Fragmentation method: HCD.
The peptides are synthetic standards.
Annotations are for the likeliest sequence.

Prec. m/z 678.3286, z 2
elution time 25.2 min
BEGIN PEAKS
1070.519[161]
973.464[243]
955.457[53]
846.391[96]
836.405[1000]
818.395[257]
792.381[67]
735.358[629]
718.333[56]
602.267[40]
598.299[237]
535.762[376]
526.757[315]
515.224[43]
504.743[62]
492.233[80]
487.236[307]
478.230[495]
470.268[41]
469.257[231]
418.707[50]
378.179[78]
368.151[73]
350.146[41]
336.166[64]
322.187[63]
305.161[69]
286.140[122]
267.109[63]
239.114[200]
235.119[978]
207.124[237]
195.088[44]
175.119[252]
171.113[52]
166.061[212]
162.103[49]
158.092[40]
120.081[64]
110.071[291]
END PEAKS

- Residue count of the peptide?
  Residues: 11.

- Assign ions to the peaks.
  y1 +R 175.119 | y2 +F 322.187 | y3 +F 469.257 | y4 +E 598.299 | y5 +H 735.358 | y6 +T 836.405 | y6²⁺ 418.707 | y7 +H 973.464 | y7²⁺ 487.236 | y8 +P 1070.519 | y8²⁺ 535.762 | b2 +IG 171.113 | b3 +D 286.140 | y1-NH3 158.092 | y2-NH3 305.161 | y5-NH3 718.333 | y6-H2O 818.395 | y7-H2O 955.457 | y7-H2O²⁺ 478.230 | y8-H2O²⁺ 526.757 | int PH-CO 207.124 | int PH 235.119 | int HT 239.114 | int HE 267.109 | int PHT 336.166 | int DPH 350.146 | int THEF 515.224 | int PHTHE 602.267 | immonium H 110.071 | immonium F 120.081

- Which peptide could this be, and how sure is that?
  #1 IGDPHTHEFFR 0.99

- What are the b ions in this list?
  b2 and b3.

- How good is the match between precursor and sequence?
  Taking 678.3282 as the calculated m/z, the error equals +0.6 ppm.